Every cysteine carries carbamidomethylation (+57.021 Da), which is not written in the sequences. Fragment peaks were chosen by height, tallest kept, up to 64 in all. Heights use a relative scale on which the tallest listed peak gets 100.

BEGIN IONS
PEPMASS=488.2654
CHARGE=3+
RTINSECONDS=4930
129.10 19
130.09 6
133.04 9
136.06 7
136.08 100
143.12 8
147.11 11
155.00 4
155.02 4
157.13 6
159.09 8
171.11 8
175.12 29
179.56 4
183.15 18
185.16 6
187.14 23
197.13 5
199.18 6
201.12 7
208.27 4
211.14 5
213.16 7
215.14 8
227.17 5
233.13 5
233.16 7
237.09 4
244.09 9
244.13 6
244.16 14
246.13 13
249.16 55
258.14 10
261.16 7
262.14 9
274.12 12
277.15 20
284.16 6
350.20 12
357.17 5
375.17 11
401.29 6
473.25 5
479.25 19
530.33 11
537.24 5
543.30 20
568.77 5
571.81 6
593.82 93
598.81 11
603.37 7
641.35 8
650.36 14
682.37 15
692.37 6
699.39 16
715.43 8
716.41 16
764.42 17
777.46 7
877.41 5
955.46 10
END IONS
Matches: {"YLTICLPDVGRR": "99%"}
PTMs: only the fixed ones | Calculated monoisotopic mass: 1461.7762 Da | Explained intensity: 60% | Backbone bonds with an ion: 6 of 11 | Source protein: Visual pigment-like receptor peropsin (RRH, O14718) | Location: 124-135 | Organism: Homo sapiens | Neutral mass: 1461.774 Da | Residues the ladder does not order: I4-L6, P7-D8, V9-R11
Fragment annotation: 133.04: imm. C(cam), 136.08: imm. Y, 175.12: y1, 183.15: LP-CO internal, 187.14: LT-CO internal, 197.13: LT-H2O internal, 211.14: LP internal, 215.14: LT internal, 244.16: y4(2+), 246.13: IC-CO internal, 249.16: a2, 274.12: IC internal, 277.15: b2, 350.20: y6(2+), 375.17: TIC internal, 543.30: y9(2+), 593.82: y10(2+), 641.35: y11-H2O(2+), 650.36: y11(2+), 682.37: y6-NH3, 699.39: y6

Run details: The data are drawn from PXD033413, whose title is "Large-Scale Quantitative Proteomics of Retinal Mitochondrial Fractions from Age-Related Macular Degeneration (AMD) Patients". Sample organism: Homo sapiens. The sample: material: retinal pigment epithelium, organelle-enriched fraction; clinical group: no AMD (Minnesota Grading System stage 1). Protein cleavage by trypsin. Instrument for these spectra: Orbitrap Fusion Lumos.